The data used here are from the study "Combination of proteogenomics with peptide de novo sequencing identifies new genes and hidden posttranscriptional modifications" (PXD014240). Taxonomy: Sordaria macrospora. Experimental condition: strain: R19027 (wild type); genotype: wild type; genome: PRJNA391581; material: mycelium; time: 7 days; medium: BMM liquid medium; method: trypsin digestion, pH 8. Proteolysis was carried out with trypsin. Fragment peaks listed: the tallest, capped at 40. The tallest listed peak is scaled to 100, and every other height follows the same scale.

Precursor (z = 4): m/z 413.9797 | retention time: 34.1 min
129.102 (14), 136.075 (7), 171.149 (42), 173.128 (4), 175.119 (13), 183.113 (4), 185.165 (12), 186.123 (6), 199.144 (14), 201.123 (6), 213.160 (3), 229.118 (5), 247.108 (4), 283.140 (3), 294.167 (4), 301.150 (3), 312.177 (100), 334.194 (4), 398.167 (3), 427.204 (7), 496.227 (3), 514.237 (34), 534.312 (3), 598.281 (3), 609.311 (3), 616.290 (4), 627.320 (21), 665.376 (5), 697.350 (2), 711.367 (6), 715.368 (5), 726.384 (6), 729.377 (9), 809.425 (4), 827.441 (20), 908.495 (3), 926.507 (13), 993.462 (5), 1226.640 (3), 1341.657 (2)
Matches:
#1 VVLDDGKVTVLSN[Deamidated]HR	very strong
Molecular formula: C71H121N21O24; Monoisotopic mass: 1651.8893 Da; Mass error: +0.2 ppm; Bond coverage: 11 of 14; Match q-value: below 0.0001; Organism: Sordaria macrospora; Order taken from the database: D5-K7
Annotated peaks: 171.149 = a2, 173.128 = internal VT-28, 175.119 = y1, 183.113 = internal VT-18, 185.165 = internal VL-28, 186.123 = internal GK, 199.144 = b2, 201.123 = internal VT, 213.160 = internal VL, 229.118 = internal LD, 294.167 = y2-18, 301.150 = internal DGK, 312.177 = y2, 427.204 = y3, 496.227 = y4-18, 514.237 = y4, 609.311 = y5-18, 627.320 = y5, 726.384 = y6, 827.441 = y7, 908.495 = y8-18, 926.507 = y8, 1226.640 = y11, 1341.657 = y12